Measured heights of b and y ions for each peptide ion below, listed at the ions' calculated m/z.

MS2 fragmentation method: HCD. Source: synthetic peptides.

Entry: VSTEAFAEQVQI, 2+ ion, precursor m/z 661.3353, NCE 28
132.102; I=25 y1+
260.160; I=100 y2+
359.229; I=21 y3+
487.287; I=14 y4+
488.235; I=18 b5+
616.330; I=11 y5+
635.304; I=40 b6+
706.341; I=18 b7+
834.436; I=9 y7+
835.383; I=29 b8+
963.442; I=73 b9+
1062.510; I=38 b10+

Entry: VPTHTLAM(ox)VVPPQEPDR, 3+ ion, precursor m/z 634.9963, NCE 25
175.119; I=1 y1+
371.180; I=3 y6++
387.199; I=1 y3+
419.706; I=58 y7++
434.223; I=36 b8++
469.241; I=1 y8++
483.758; I=47 b9++
533.292; I=10 b10++
644.300; I=1 y5+
720.404; I=2 b7+
741.353; I=7 y6+
838.405; I=100 y7+
867.439; I=16 b8+
902.457; I=1 y16++
937.474; I=3 y8+
966.508; I=27 b9+
1065.576; I=18 b10+

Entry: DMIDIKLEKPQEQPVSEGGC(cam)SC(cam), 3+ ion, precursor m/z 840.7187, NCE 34
179.048; I=100 y1+
247.075; I=43 b2+
266.081; I=75 y2+
360.159; I=12 b3+
426.111; I=10 y3+
475.186; I=39 b4+
483.133; I=2 y4+
540.154; I=6 y5+
588.270; I=9 b5+
716.365; I=3 b6+
756.229; I=5 y7+
784.903; I=8 b13++
829.449; I=8 b7+
833.429; I=2 b14++
882.964; I=4 b15++
926.480; I=2 b16++
952.350; I=5 y9+
958.491; I=8 b8+
991.001; I=2 b17++

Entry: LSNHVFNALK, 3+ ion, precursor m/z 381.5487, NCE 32
147.113; I=100 y1+
201.123; I=8 b2+
226.616; I=1 b4++
260.197; I=41 y2+
315.166; I=2 b3+
331.234; I=21 y3+
414.740; I=59 y7++
445.277; I=22 y4+
452.225; I=12 b4+
471.761; I=9 y8++
498.767; I=1 b9++
515.277; I=21 y9++
551.294; I=7 b5+
592.345; I=74 y5+
691.414; I=62 y6+
698.362; I=3 b6+
812.405; I=3 b7+
828.473; I=18 y7+
883.442; I=4 b8+

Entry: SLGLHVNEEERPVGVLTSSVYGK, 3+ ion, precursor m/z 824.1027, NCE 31
147.113; I=1 y1+
201.123; I=10 b2+
258.145; I=10 b3+
371.229; I=5 b4+
425.725; I=2 b8++
490.246; I=7 b9++
505.779; I=24 y10++
508.288; I=17 b5+
554.767; I=21 b10++
607.356; I=21 b6+
632.818; I=2 b11++
681.344; I=44 b12++
681.891; I=35 y13++
721.399; I=7 b7+
730.878; I=12 b13++
746.412; I=1 y14++
850.442; I=16 b8+
932.476; I=6 y17++
979.484; I=25 b9+
982.010; I=5 y18++
1010.552; I=84 y10+
1050.540; I=5 y19++
1108.527; I=100 b10+
1135.592; I=3 y21++
1162.598; I=3 b22++
1361.681; I=23 b12+
1460.749; I=11 b13+

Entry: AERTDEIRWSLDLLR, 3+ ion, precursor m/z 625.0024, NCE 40
175.119; I=78 y1+
201.087; I=13 b2+
287.135; I=1 b5++
288.203; I=7 y2+
351.656; I=1 b6++
357.188; I=9 b3+
401.287; I=65 y3+
458.236; I=2 b4+
486.249; I=11 b8++
516.314; I=14 y4+
529.809; I=4 y8++
573.263; I=45 b5+
579.289; I=1 b9++
586.351; I=43 y9++
622.805; I=7 b10++
629.398; I=12 y5+
650.872; I=18 y10++
679.347; I=4 b11++
702.305; I=37 b6+
708.386; I=7 y11++
716.430; I=23 y6+
736.860; I=100 b12++
758.910; I=14 y12++
793.402; I=10 b13++
815.389; I=6 b7+
836.960; I=2 y13++
849.944; I=3 b14++
901.481; I=2 y14++
902.509; I=21 y7+